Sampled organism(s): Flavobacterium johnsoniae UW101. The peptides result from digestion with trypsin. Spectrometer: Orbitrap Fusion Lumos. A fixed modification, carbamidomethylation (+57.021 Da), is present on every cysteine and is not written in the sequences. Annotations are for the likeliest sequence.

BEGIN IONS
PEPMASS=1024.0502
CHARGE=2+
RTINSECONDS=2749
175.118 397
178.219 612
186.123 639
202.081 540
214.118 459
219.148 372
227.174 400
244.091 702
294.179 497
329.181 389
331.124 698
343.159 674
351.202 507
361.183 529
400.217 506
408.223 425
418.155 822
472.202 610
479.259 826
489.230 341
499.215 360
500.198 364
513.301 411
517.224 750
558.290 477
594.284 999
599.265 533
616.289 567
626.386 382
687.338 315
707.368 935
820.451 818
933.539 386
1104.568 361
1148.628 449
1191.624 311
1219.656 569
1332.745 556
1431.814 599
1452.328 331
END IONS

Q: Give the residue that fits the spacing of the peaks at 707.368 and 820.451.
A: The gap comes to 113.083. The residue that fits is leucine or isoleucine (L/I), residue mass 113.084.

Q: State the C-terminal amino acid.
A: K, lysine.

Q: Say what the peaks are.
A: 202.081 [int(SN)] | 227.174 [int(IL)] | 244.091 [int(NE)] | 294.179 [y(2)] | 329.181 [int(SQI)] | 331.124 [int(SNE)] | 343.159 [int(NEV)] | 400.217 [int(IASQ)] | 408.223 [y(3)] | 418.155 [int(SSNE)] | 479.259 [y(4)] | 489.230 [a(5)] | 499.215 [b(5)-H2O] | 500.198 [b(5)-NH3] | 517.224 [b(5)] | 594.284 [y(5)] | 599.265 [b(6)-NH3] | 616.289 [b(6)] | 707.368 [y(6)] | 820.451 [y(7)] | 933.539 [y(8)] | 1148.628 [y(10)] | 1219.656 [y(11)] | 1332.745 [y(12)] | 1431.814 [y(13)]

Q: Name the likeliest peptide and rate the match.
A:
#1 VSSNEVVIASQILLDANFK (99%)

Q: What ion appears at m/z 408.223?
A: It is y(3) at m/z 408.223: the last 3 residues (NFK), charge 1+.

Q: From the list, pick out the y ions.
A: y2, y3, y4, y5, y6, y7, y8, y10, y11, y12 and y13.

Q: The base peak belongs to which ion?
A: m/z 594.284 represents y(5), namely the last 5 residues (DANFK), charge 1+.

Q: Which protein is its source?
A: Secreted protein (Fjoh_2375, A5FHB2), residues 156 to 174.